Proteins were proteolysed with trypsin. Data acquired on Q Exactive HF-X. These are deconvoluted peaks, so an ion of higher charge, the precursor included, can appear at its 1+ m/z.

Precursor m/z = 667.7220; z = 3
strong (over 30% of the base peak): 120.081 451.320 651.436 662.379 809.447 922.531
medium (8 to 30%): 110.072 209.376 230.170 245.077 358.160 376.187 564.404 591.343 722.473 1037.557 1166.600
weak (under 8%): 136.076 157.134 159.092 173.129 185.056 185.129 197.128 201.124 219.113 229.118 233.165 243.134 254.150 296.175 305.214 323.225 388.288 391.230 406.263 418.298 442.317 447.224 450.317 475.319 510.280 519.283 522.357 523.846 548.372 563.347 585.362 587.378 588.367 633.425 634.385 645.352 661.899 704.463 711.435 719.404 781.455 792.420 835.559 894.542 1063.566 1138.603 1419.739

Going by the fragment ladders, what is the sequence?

Precursor m/z 667.7220, charge 3+, neutral mass 2000.144 Da.

y ladder as read from the C-terminus, with water plus a proton (19.018) as the base:
y1 451.320: +432.302 = K(+304.21)
y2 564.404: +113.084 = L/I
y3 651.436: +87.032 = S
y4 722.473: +71.037 = A
y5 835.559: +113.086 = L/I
Remaining mass between the last y ion and MH+: 1165.59 = a gap, not read here

The b series is read from the N-terminus and starts from a proton (1.007):
b1 406.263: +405.256 = T with the terminal +304.21
b3 591.343: +185.080 = a mass that would fit A + N, or G + Q
b4 662.379: +71.036 = A
b5 809.447: +147.068 = F
b6 922.531: +113.084 = L/I
b7 1037.557: +115.026 = D
b8 1166.600: +129.043 = E

These steps get as far as (tmtpro)-T[185.080]AFLDELASLK(tmtpro), leaving the gaps open. L = Leu or Ile.

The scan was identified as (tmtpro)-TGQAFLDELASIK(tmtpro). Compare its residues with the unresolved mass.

Gap 185.080 -> GQ (185.080)
Peptide mass: 2000.144 Da (calculated).

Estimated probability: 99%
Annotation:
imm. F: 120.081
LA-28 internal: 157.134
SI-28 internal: 173.129
LA internal: 185.129
SI internal: 201.124
AF internal: 219.113
LD internal: 229.118
EL internal: 243.134
DE internal: 245.077
intact tag: 305.214
LDE internal: 358.160
FLD internal: 376.187
b1: 406.263
AFLD internal: 447.224
y1: 451.320
a3: 563.347
y2: 564.404
b3: 591.343
y3-18: 633.425
a4: 634.385
b4-17: 645.352
y3: 651.436
b4: 662.379
y4-18: 704.463
y4: 722.473
a5: 781.455
b5-17: 792.420
b5: 809.447
y5: 835.559
a6: 894.542
b6: 922.531
b7: 1037.557
a8: 1138.603
b8: 1166.600
b11-18: 1419.739